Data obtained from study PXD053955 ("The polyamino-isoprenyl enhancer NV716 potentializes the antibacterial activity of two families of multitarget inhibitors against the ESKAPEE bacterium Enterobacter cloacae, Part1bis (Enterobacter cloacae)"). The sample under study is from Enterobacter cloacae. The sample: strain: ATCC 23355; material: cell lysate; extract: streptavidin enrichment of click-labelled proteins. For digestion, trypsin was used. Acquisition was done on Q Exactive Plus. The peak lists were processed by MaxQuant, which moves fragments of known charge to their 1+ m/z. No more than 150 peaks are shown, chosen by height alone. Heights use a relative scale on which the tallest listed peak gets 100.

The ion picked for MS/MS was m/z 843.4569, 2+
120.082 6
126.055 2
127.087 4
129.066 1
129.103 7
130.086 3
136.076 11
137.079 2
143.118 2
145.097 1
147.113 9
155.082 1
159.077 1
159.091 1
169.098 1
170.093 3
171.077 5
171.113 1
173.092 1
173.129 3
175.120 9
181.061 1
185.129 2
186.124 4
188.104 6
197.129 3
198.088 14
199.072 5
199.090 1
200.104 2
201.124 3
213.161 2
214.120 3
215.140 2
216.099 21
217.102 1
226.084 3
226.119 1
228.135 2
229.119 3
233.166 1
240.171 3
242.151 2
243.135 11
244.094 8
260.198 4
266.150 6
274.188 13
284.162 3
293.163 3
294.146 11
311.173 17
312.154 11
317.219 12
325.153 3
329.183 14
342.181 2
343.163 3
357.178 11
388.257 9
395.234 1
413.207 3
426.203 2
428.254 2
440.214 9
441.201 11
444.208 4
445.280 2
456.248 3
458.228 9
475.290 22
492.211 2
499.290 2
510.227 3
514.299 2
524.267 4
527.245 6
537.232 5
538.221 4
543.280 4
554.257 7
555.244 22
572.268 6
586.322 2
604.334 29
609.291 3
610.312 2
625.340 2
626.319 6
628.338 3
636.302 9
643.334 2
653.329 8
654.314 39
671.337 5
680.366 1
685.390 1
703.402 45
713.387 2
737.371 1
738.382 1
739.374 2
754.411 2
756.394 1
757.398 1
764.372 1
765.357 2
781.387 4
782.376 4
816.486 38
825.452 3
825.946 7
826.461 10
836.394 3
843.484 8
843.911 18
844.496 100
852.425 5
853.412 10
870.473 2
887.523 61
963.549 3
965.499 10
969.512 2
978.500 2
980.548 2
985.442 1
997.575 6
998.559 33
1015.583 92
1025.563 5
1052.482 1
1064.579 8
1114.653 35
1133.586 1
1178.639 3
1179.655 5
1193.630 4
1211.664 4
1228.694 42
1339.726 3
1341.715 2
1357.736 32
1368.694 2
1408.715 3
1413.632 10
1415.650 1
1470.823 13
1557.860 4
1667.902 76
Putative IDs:
- QSLENVQAIVESAGLK, probability 0.99
Molecular formula: C72H124N20O26 | Monoisotopic mass: 1684.8996 Da | Precursor mass error: -0.2 ppm | Explained intensity: 65% | Cleavages seen: 15 of 15 | Precursor neutral mass: 1684.899 Da
Matched peaks: internal AG (129.066), y1-18 (129.103), y1-17 (130.086), internal GL-28 (143.118), y1 (147.113), internal SA (159.077), internal GL (171.113), internal SL-28 (173.129), internal AI (185.129), internal NV-28 (186.124), a2 (188.104), b2-18 (198.088), b2-17 (199.072), b2-18 M+1 (199.090), internal QA (200.104), internal SL (201.124), internal IV (213.161), internal NV (214.120), internal LE-28 (215.140), b2 (216.099), b2 M+1 (217.102), internal EN-18 (226.084), internal VQ (228.135), internal VE (229.119), internal AGL (242.151), internal LE (243.135), internal EN (244.094), y2 (260.198), b3-18 (311.173), b3-17 (312.154), y3 (317.219), internal ENV-18 (325.153), b3 (329.183), internal NVQ (342.181), internal ENV (343.163), internal LEN (357.178), y4 (388.257), b4-18 (440.214), b4-17 (441.201), internal SLEN (444.208), internal LENV (456.248), b4 (458.228), y5 (475.290), y10-18^2 (499.290), b5-18 (554.257), b5-17 (555.244), b5 (572.268), y6-18 (586.322), y6 (604.334), b6-18 (653.329), b6-17 (654.314), b6 (671.337), y7-18 (685.390), y7 (703.402), b7-18 (781.387), b7-17 (782.376), y8 (816.486), b8-18 (852.425), b8-17 (853.412), y9 (887.523), y10-18 (997.575), y10-17 (998.559), y10 (1015.583), b10-18 (1064.579), y11 (1114.653), b11-18 (1193.630), y12-17 (1211.664), y12 (1228.694), y13-18 (1339.726), y13 (1357.736), b14-18 (1408.715), y14 (1470.823), y15 (1557.860)